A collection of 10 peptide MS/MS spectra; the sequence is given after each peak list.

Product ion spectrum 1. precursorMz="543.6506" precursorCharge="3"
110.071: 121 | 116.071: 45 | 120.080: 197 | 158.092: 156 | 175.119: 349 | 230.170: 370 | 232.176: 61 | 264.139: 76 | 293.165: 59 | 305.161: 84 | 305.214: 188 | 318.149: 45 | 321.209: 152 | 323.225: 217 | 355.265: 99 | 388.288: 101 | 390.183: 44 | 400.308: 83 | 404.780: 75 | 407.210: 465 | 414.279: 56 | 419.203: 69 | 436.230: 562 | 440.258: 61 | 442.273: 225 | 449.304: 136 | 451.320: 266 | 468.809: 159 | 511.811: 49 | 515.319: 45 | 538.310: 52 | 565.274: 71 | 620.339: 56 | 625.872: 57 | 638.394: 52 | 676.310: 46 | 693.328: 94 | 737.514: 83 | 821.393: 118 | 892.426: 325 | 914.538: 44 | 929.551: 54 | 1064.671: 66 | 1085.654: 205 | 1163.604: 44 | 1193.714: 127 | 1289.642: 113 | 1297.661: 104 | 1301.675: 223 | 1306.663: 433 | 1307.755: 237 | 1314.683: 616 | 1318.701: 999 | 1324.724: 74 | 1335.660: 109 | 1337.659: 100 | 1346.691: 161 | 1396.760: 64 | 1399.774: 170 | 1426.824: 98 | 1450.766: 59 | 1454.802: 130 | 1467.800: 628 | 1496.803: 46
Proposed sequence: [+304.2071]-K[+304.2071]AQQEGGFR - confident, 99%
Molecular formula: C59[13C]14H119N17[15N]4O20
Bond coverage: 8 of 8
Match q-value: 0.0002
Annotation:
436.230: y4
175.119: y1
892.426: y8
1307.755: b7
120.080: immonium F
305.214: cleaved tag
468.809: b3++
158.092: y1-NH3
1193.714: b5
821.393: y7
693.328: y6
305.161: y2-NH3
737.514: b1
404.780: b2++
565.274: y5
419.203: y4-NH3
1064.671: b4
625.872: b6++
676.310: y6-NH3

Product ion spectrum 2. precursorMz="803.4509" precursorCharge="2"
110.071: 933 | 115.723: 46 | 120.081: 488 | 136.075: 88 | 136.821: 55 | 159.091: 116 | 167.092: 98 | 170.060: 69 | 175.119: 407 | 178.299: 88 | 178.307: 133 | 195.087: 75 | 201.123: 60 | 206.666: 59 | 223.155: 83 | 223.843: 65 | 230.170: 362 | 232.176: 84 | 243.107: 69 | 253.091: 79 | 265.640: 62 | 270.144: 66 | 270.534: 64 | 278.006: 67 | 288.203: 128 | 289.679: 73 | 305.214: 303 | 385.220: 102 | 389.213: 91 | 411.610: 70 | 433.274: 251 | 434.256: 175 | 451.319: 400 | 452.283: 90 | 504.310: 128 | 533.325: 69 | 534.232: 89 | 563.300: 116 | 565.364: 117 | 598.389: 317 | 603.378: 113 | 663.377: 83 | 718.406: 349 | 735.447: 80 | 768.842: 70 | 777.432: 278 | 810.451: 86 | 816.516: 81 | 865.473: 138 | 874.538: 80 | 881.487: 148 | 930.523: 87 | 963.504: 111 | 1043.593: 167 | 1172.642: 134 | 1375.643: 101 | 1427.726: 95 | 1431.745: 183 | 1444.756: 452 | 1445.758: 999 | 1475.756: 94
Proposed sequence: [+304.2071]-EELTWLQNLR - confident, 99%
Molecular formula: C66[13C]7H117N17[15N]2O21
Bond coverage: 7 of 9
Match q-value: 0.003
Annotation:
175.119: y1
305.214: cleaved tag
777.432: b4
434.256: b1
1043.593: y8
1172.642: y9
288.203: y2
563.300: b2
159.091: immonium W
963.504: b5
385.220: y3-NH3
930.523: y7

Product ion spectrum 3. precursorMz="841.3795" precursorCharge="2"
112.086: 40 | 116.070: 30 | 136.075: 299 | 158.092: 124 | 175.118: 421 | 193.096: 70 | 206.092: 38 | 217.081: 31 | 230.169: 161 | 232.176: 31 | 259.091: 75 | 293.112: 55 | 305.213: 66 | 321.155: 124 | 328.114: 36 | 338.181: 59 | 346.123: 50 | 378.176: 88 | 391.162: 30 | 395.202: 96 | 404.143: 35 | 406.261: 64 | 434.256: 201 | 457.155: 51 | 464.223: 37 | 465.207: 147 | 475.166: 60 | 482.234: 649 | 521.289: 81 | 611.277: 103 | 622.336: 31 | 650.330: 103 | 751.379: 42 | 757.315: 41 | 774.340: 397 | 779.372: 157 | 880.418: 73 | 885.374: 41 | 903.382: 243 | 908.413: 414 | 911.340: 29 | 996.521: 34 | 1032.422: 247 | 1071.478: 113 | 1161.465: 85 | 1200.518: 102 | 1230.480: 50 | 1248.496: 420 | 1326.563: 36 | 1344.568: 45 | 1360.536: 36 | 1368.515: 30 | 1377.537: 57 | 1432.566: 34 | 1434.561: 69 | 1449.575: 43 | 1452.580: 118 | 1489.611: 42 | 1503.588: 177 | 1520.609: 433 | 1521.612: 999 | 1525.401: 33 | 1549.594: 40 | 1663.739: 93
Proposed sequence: [+304.2071]-ESEEEYESGYR - confident, 99%
Molecular formula: C65[13C]7H105N15[15N]2O29
Bond coverage: 10 of 10
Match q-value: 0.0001
Annotation:
482.234: y4
175.118: y1
1248.496: y10
908.413: b5
774.340: y6
136.075: immonium Y
1032.422: y8
903.382: y7
434.256: b1
779.372: b4
465.207: y4-NH3
158.092: y1-NH3
321.155: y2-NH3
1071.478: b6
611.277: y5
650.330: b3
1200.518: b7
395.202: y3
378.176: y3-NH3
1161.465: y9
521.289: b2
259.091: int EE
880.418: a5
305.213: cleaved tag
406.261: a1
475.166: int SEEE
338.181: y2
293.112: int EY
1230.480: y10-H2O
346.123: int SEE
1344.568: b9
1489.611: b10-H2O
751.379: a4
885.374: y7-H2O
757.315: y6-NH3
112.086: immonium R-NH3
464.223: y4-H2O
328.114: int SEE-H2O
1326.563: b9-H2O
217.081: int SE
622.336: a3

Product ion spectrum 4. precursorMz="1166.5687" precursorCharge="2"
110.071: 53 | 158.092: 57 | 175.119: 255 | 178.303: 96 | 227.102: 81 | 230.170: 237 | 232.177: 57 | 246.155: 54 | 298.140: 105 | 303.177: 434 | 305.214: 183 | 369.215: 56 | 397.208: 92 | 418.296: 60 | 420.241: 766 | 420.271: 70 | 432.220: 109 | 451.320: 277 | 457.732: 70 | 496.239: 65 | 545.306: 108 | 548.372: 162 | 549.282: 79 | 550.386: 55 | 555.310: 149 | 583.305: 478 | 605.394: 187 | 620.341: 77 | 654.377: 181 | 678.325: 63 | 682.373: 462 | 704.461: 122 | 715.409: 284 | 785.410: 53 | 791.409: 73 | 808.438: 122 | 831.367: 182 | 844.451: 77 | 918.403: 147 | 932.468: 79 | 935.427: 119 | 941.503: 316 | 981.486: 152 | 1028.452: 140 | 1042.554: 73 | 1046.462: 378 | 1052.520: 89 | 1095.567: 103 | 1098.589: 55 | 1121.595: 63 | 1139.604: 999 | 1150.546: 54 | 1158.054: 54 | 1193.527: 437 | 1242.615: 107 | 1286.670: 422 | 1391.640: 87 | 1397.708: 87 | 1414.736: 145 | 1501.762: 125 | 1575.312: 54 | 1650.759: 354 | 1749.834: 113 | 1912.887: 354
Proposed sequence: [+304.2071]-DYVC[+45.9877]SQFPTPEAVLEGAR - probable, 90%
Annotation:
1139.604: y11
420.241: b1
583.305: b2
682.373: b3
1193.527: b7
303.177: y3
1286.670: y12
1046.462: b6
1650.759: y15
1912.887: y17
941.503: y9
715.409: y7
175.119: y1
305.214: cleaved tag
831.367: b4
654.377: a3
555.310: a2
918.403: b5
1414.736: y13
1028.452: b6-H2O
1501.762: y14
1749.834: y16
432.220: y4
545.306: y5
298.140: int PEA
397.208: int PEAV
1391.640: b9
1397.708: y13-NH3
227.102: int PE
844.451: y8
1042.554: y10
496.239: int PTPEA
1121.595: y11-H2O
158.092: y1-NH3
246.155: y2
1158.054: prec-NH3++

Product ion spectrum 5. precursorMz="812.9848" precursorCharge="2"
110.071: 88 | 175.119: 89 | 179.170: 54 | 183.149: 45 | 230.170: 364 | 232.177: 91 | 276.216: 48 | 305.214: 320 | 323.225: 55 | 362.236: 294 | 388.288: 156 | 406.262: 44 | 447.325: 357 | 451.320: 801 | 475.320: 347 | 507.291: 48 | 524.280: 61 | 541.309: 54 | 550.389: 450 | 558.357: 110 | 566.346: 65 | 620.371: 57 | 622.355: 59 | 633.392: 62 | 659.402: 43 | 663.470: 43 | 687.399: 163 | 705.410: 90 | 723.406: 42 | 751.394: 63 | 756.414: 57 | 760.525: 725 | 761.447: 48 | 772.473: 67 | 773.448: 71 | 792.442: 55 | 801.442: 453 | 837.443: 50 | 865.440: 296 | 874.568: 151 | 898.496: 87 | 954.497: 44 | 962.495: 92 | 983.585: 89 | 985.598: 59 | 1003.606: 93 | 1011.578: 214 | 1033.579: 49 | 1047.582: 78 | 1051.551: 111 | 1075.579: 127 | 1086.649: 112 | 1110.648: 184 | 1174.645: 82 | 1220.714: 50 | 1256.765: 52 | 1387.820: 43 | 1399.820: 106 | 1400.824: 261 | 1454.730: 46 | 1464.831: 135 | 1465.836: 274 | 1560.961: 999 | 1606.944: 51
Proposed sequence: [+304.2071]-GIM[+15.9949]ENPIVK[+304.2071] - confident, 99%
Molecular formula: C60[13C]14H127N13[15N]4O20S
Bond coverage: 8 of 8
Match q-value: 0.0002
Annotation:
451.320: y1
760.525: y4
801.442: b5-CH4SO
550.389: y2
447.325: a2
475.320: b2
305.214: cleaved tag
865.440: b5
362.236: b1
1011.578: b7-CH4SO
1110.648: b8-CH4SO
687.399: b4-CH4SO
874.568: y5
1075.579: b7
1086.649: y7-CH4SO
558.357: b3-CH4SO
1003.606: y6
962.495: b6
898.496: b6-CH4SO
1174.645: b8
1047.582: a7
751.394: b4
985.598: y6-H2O
622.355: b3
837.443: a5
663.470: y3
723.406: a4

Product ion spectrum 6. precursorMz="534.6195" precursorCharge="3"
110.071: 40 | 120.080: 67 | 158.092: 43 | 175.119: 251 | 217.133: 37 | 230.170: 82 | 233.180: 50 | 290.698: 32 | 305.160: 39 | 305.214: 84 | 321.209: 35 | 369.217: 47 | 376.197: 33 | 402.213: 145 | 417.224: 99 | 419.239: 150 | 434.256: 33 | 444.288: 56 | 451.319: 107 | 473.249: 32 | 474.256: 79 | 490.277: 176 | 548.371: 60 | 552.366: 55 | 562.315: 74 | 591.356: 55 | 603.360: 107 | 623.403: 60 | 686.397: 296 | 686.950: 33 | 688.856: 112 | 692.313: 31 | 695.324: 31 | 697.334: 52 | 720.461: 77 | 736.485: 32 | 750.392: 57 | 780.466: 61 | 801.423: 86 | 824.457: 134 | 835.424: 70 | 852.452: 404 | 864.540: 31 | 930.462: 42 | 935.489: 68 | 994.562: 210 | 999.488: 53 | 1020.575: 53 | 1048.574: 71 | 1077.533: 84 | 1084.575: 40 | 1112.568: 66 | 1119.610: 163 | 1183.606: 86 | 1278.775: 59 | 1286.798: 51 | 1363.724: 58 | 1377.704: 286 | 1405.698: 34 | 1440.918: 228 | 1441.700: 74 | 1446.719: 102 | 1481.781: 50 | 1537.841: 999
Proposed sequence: [+304.2071]-RFEDM[+15.9949]IAPFR - confident, 99%
Molecular formula: C66[13C]7H113N17[15N]2O19S
Bond coverage: 6 of 9
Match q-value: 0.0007
Annotation:
852.452: b4
686.397: y6-CH4SO
175.119: y1
490.277: y4
1119.610: b7-CH4SO
419.239: y3
402.213: y3-NH3
824.457: a4
603.360: y5
801.423: prec++
1183.606: b7
305.214: cleaved tag
1077.533: y9-CH4SO
1048.574: b6-CH4SO
835.424: b4-NH3
935.489: b5-CH4SO
120.080: immonium F
1112.568: b6
1363.724: b9-CH4SO
750.392: y6
591.356: b2-NH3
999.488: b5
369.217: b3++
158.092: y1-NH3
930.462: y8-CH4SO
1084.575: a6
305.160: y2-NH3
473.249: y4-NH3

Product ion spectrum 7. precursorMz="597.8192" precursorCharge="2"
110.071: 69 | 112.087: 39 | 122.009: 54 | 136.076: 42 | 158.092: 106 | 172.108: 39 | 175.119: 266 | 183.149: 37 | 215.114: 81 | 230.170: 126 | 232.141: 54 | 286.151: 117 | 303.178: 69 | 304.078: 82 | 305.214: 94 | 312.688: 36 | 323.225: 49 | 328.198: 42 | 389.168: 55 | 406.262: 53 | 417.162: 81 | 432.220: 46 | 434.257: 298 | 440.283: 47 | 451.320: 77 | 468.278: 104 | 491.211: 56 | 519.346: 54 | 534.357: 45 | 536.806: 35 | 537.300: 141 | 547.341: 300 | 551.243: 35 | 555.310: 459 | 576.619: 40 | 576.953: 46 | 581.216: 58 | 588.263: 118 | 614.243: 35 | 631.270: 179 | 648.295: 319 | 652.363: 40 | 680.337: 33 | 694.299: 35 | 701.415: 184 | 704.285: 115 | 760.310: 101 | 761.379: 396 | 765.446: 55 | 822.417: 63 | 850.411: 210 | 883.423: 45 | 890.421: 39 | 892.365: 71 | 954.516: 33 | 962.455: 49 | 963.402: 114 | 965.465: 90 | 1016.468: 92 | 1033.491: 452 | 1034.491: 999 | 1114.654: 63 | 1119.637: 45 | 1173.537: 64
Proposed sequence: [+304.2071]-ELPGC[+45.9877]LGR - probable, 90%
Annotation:
761.379: y7
648.295: y6
547.341: b2
434.257: b1
175.119: y1
850.411: b5
701.415: b4
631.270: y6-NH3
158.092: y1-NH3
305.214: cleaved tag
304.078: int PGC[+45.9877]
417.162: int LPGC[+45.9877]
215.114: y2-NH3
822.417: a5
232.141: y2
519.346: a2
406.262: a1
328.198: y3-NH3
112.087: immonium R-NH3
551.243: y5

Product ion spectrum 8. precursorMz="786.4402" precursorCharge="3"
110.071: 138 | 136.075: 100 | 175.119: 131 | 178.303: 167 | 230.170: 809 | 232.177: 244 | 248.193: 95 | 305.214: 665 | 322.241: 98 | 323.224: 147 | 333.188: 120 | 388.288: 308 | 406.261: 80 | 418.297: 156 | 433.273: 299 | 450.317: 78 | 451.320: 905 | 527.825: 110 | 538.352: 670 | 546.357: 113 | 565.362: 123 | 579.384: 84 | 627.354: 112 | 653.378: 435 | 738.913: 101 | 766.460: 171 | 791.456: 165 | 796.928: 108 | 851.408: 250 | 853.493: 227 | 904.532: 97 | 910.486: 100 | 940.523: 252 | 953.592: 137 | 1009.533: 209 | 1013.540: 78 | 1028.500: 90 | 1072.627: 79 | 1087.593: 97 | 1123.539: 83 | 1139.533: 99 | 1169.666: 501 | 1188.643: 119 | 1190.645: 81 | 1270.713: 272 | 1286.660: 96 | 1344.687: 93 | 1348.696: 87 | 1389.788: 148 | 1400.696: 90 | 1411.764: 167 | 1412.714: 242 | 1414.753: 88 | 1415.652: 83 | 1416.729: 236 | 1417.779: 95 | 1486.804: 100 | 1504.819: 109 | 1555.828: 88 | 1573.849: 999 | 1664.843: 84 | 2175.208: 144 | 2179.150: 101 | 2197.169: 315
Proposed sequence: [+304.2071]-K[+304.2071]SETDTFSSIDSK[+304.2071] - confident, 99%
Molecular formula: C84[13C]21H172N18[15N]6O35
Bond coverage: 10 of 12
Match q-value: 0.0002
Annotation:
1573.849: b9-H2O
451.320: y1
538.352: y2
305.214: cleaved tag
1169.666: b5
653.378: y3
1270.713: b6
940.523: y6
853.493: y5
766.460: y4
1389.788: a7
953.592: b3
1188.643: y8
527.825: b4++
1504.819: b8
910.486: b11++
1486.804: b8-H2O
1087.593: y7
1417.779: b7

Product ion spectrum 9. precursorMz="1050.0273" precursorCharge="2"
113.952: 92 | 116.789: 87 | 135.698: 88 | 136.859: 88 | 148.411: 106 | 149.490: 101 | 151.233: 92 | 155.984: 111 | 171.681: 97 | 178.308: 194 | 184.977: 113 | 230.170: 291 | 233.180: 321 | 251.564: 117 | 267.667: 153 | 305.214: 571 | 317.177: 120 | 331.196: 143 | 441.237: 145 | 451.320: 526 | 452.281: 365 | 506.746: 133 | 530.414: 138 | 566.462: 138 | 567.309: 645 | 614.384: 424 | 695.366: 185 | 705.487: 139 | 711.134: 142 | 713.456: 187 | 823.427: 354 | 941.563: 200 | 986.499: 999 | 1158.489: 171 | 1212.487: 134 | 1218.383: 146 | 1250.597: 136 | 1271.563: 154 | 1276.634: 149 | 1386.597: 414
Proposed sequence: [+304.2071]-FDQQC[+45.9877]GELDVYK[+304.2071] - probable, 90%
Annotation:
567.309: b2
305.214: cleaved tag
451.320: y1
614.384: y2
1386.597: b9
452.281: b1
823.427: b4
941.563: y5
713.456: y3
695.366: b3
1158.489: b7
1271.563: b8
1276.634: y8

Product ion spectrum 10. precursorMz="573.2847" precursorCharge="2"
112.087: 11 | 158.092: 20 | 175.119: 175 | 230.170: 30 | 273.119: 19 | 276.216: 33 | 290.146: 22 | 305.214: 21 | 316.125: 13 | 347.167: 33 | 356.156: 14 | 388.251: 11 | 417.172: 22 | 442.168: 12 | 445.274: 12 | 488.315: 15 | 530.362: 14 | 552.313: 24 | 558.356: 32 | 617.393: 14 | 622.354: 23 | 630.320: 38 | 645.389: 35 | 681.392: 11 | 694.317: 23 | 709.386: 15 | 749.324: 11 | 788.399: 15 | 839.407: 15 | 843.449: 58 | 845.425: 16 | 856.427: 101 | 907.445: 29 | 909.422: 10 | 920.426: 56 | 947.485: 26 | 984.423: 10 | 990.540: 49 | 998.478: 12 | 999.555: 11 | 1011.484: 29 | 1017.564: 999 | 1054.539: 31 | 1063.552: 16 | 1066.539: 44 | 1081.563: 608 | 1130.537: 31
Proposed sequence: [+304.2071]-M[+15.9949]GLSM[+15.9949]DR - probable, 90%
Molecular formula: C39[13C]7H81N11[15N]2O16S2
Bond coverage: 5 of 6
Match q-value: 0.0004
Annotation:
175.119: y1
856.427: b5
630.320: y6-CH4SO
645.389: b4-CH4SO
558.356: b3-CH4SO
907.445: b6-CH4SO
694.317: y6
622.354: b3
290.146: y2
305.214: cleaved tag
158.092: y1-NH3
273.119: y2-NH3
709.386: b4
445.274: b2-CH4SO
681.392: a4
112.087: immonium R-NH3

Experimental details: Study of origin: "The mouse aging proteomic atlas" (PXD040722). Sample species: Mus musculus. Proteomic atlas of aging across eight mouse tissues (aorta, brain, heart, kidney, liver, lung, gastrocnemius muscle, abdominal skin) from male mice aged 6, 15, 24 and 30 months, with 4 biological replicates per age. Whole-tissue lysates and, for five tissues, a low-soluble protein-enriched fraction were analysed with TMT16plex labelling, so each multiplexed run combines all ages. The protease here was trypsin. Instrument: Orbitrap Fusion Lumos.